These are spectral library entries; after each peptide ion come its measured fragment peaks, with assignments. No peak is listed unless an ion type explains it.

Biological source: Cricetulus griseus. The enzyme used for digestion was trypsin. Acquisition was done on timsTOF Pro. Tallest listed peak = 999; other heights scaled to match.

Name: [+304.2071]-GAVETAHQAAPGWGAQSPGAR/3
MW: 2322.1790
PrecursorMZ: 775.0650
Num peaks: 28
110.072 999 H immonium
383.204 37 y4-NH3
400.226 38 y4
433.274 43 b2
485.767 180 b7++
532.338 86 b3
661.382 153 b4
686.358 48 y7
743.381 162 y8
762.432 285 b5
805.471 42 a6
815.456 122 b6-H2O
833.467 577 b6
929.452 39 y9
953.495 39 b17-H2O++
970.521 38 b7
986.483 62 y10
1065.517 35 y11-H2O
1070.588 84 a8
1083.531 831 y11
1098.599 528 b8
1141.622 77 a9
1154.573 138 y12
1169.632 546 b9
1223.640 38 b10-NH3
1225.603 155 y13
1240.661 227 b10
1353.657 40 y14
Conf.: almost certain, 99%

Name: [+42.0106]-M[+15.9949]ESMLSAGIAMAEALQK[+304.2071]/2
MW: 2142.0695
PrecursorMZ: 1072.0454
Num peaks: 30
104.052 62 M immonium
162.060 87 a1
190.054 999 b1
319.095 56 b2
388.117 268 b3-H2O
406.127 252 b3
451.319 224 y1
509.171 32 a4
519.157 490 b4-H2O
537.167 471 b4
562.354 51 y2-NH3
579.378 374 y2
632.243 43 b5-H2O
650.251 490 b5
692.460 328 y3
719.271 80 b6-H2O
737.282 168 b6
763.496 345 y4
790.308 286 b7-H2O
808.321 63 b7
847.333 42 b8-H2O
865.342 330 b8
892.541 322 y5
963.579 462 y6
978.435 85 b9
1049.467 83 b10
1094.621 304 y7
1165.657 346 y8
1335.762 149 y10
1406.800 43 y11
Conf.: almost certain, 99%